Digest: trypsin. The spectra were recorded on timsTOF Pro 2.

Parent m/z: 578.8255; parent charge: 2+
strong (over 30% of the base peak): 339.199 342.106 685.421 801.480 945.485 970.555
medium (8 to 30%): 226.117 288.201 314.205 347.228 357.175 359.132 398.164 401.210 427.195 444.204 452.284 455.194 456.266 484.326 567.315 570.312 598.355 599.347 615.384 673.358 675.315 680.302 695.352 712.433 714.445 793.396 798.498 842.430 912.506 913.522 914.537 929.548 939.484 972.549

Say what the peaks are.
685.42 [y6] | 339.20 [int LPQ] | 970.56 [y9] | 913.52 [y8] | 452.28 [int LPQI] | 680.30 [b6-NH3] | 359.13 [b3] | 347.23 [y3] | 793.40 [b7-NH3] | 798.50 [y7] | 570.31 [p-NH3^2+] | 314.21 [int IIS]

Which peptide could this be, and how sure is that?
WGDLPQIISK - 99%
Likely co-fragmented peptide: DLQSVQNLLK, charge 2, m/z 579.33; its peaks: 357.18 [b3] | 444.20 [b4] | 714.45 [y6] | 801.48 [y7]